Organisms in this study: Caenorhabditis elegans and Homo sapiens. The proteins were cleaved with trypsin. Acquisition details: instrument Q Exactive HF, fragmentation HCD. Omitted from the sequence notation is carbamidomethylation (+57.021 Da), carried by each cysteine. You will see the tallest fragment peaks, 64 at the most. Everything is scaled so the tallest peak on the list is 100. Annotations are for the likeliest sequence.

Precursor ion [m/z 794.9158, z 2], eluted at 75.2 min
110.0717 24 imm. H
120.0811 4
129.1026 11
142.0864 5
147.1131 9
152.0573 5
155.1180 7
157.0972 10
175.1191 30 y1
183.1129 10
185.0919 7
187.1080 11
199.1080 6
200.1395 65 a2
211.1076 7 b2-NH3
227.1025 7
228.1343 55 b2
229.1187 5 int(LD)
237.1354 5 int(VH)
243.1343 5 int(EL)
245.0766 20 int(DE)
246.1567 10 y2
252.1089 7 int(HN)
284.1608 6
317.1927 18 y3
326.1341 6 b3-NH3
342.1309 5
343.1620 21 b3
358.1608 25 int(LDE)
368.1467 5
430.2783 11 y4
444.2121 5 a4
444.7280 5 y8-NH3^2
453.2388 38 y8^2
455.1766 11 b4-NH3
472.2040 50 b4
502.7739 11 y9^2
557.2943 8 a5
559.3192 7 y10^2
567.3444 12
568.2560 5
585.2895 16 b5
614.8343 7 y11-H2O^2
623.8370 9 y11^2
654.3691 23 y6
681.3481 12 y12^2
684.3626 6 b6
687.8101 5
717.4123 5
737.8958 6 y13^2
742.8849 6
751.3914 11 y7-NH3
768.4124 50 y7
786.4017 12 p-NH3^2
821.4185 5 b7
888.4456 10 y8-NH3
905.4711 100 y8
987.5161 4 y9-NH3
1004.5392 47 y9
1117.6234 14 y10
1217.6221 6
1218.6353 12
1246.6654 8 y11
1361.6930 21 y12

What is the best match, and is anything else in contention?
NLDELVHNSHLAAR
Confidence: very strong

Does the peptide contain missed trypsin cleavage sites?
No, none.

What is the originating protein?
SAM50-like protein gop-3 (gop-3, P46576, Caenorhabditis elegans), residues 51 to 64.

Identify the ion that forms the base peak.
The signal at m/z 905.4711 is annotated y8: the last 8 residues (HNSHLAAR), charge 1+.

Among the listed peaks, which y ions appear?
y1, y2, y3, y4, y6, y7, y8, y9, y10, y11, y12 and y13.